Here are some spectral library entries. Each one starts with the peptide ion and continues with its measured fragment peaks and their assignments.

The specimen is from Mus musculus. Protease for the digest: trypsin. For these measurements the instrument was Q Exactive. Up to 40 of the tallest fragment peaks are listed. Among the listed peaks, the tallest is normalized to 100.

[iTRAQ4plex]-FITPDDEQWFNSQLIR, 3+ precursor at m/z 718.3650
101.071,8 Imm-Q;
102.055,10 Imm-E;
110.071,8;
120.081,40 Imm-F;
130.065,10;
132.081,8;
136.076,16;
145.108,14 tag ion;
159.092,100 Imm-W;
175.119,47 y1+;
201.123,6;
213.087,6 int. PD;
216.098,8 int. SQ;
245.077,9 int. DE;
288.203,13 y2+;
291.215,11;
292.177,30 b1+;
300.118,6;
328.114,15 int. PDD;
394.210,8;
401.287,10 y3+;
405.262,27 b2+;
457.155,6 int. PDDE;
462.284,10;
488.299,37 b3-H2O+;
506.309,44 b3+;
529.346,11 y4+;
557.286,56;
585.215,7 int. PDDEQ;
616.378,24 y5+;
713.394,11 y6-NH3+;
721.410,11;
730.421,49 y6+;
818.464,13;
833.417,35 b6+;
860.462,10 y7-NH3+;
877.489,71 y7+;
962.460,15 b7+;
1063.569,37 y8+;
1090.517,18 b8+
P(correct): 99%

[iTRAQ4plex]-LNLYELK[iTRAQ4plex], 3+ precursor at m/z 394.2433
102.055,6 Imm-E;
110.071,4;
112.112,1;
119.049,6;
120.081,4;
136.076,100 Imm-Y;
145.109,14 tag ion;
154.047,1;
158.092,1;
159.092,5;
175.119,5;
184.058,3;
187.087,2;
197.128,4;
211.180,1;
215.139,3;
225.160,1;
228.182,2;
230.198,5 a1+;
233.089,24;
246.193,4;
249.084,8;
258.193,10 b1+;
260.136,1;
265.994,1;
289.211,2;
291.214,59 y1+;
301.198,2;
344.242,3 a2+;
370.232,1;
372.236,40 b2+;
402.294,2;
404.299,31 y2+;
428.297,1;
457.325,26 a3+;
485.320,24 b3+;
515.331,17 y3-H2O+;
533.341,7 y3+;
620.388,2 a4+;
648.384,1 b4+
P(correct): 98%